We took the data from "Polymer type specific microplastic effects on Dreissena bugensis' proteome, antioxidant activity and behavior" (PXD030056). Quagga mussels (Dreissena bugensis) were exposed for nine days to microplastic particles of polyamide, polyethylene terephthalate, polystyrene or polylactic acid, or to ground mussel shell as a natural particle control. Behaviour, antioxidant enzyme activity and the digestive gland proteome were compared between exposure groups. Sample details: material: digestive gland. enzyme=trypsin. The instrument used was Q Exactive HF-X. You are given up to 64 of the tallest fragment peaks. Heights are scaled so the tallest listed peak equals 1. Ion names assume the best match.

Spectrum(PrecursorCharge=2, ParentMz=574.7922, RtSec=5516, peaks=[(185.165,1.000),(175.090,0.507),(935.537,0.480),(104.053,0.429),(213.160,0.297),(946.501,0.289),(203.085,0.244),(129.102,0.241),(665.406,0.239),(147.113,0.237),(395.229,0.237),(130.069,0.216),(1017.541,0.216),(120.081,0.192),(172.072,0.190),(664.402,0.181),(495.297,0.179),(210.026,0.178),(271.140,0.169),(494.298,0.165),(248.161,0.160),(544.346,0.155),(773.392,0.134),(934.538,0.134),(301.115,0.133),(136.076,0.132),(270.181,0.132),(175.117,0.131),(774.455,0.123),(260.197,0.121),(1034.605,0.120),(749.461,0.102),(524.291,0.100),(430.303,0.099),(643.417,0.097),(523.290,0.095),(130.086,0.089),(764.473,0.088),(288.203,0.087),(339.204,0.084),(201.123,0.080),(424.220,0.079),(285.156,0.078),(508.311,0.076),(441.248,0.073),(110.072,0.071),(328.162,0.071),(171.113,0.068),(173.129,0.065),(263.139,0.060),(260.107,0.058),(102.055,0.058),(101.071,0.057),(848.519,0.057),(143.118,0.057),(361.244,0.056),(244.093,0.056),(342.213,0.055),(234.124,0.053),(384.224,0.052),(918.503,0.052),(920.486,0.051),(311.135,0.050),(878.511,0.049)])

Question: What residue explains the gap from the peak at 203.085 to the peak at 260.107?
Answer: A residue mass of 57.021, that of glycine (G), matches the observed gap of 57.022.

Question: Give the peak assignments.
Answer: 147.113 = y1, 260.197 = y2, 430.303 = y4, 544.346 = y5, 643.417 = y6, 774.455 = y7, 946.501 = y9, 1017.541 = y10, 203.085 = b2, 260.107 = b3, 129.102 = y1-18, 130.086 = y1-17, 175.090 = a2, 244.093 = internal AGD, 271.140 = internal VNG, 285.156 = internal NGL, 384.224 = internal VNGL, 104.053 = imm M

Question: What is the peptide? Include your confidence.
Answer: MAGDMVNGLLK - 99%

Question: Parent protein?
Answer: Peptidase M24 domain-containing protein (DPMN_031729, A0A9D4M2N9, Dreissena polymorpha), residues 22 to 32.

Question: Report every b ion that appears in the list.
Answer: b2 and b3.